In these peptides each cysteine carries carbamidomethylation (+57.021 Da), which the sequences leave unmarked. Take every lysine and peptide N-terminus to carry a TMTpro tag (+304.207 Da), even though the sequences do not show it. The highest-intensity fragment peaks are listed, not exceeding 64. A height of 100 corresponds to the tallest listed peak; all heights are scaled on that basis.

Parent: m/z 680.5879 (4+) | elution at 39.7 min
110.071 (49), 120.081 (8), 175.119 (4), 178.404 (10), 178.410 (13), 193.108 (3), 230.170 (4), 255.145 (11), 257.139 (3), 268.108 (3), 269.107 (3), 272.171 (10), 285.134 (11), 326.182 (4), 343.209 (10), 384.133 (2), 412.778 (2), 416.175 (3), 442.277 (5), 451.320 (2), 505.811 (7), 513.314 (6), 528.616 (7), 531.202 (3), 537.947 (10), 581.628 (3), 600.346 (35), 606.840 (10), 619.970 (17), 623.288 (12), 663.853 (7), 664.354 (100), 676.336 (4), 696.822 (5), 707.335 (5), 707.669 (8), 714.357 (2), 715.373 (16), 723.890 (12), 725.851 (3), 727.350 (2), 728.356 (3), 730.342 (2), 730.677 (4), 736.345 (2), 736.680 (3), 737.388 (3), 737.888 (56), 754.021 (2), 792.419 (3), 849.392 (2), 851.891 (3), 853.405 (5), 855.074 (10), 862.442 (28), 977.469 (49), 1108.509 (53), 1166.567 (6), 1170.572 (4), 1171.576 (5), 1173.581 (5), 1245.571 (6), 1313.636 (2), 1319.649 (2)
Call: SKGESDDFHMDFDSAVAPR (99%)
Elemental formula: C105[13C]14H181N27[15N]4O39S
Precursor error: +0.7 ppm
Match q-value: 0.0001
Protein: DNA topoisomerase 2-alpha (TOP2A, P11388)
Protein positions: 1491-1509
Neutral mass: 2718.322 Da
Stretches of unproven order: S1-K2, G3-E4, S5-D6
Matched peaks: y1 = 175.119; y2 = 272.171; y3 = 343.209; y4 = 442.277; y5 = 513.314; y6 = 600.346; y7 = 715.373; y8 = 862.442; y9 = 977.469; y10 = 1108.509; y11 = 1245.571; y11^2 = 623.288; y12^2 = 696.822; b2^2 = 412.778; b4^2 = 505.811; b6^2 = 606.840; b7^2 = 664.354; b8^2 = 737.888; b9^3 = 537.947; b10^3 = 581.628; b11^3 = 619.970; b13^3 = 707.335; b14^3 = 736.345; y2-NH3 = 255.145; y3-NH3 = 326.182; prec-NH3^4 = 676.336; int. FH-CO = 257.139; int. HM = 269.107; int. FH = 285.134; int. HMD = 384.133; int. FHM = 416.175; int. DFHM = 531.202; imm H = 110.071; imm F = 120.081; b13^3 13C = 707.669; b14^3 13C = 736.680

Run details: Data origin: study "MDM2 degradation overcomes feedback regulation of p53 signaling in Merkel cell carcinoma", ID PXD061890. The sample was prepared from Homo sapiens. Protease: trypsin. MS instrument: Orbitrap Fusion Lumos | fragmentation: HCD.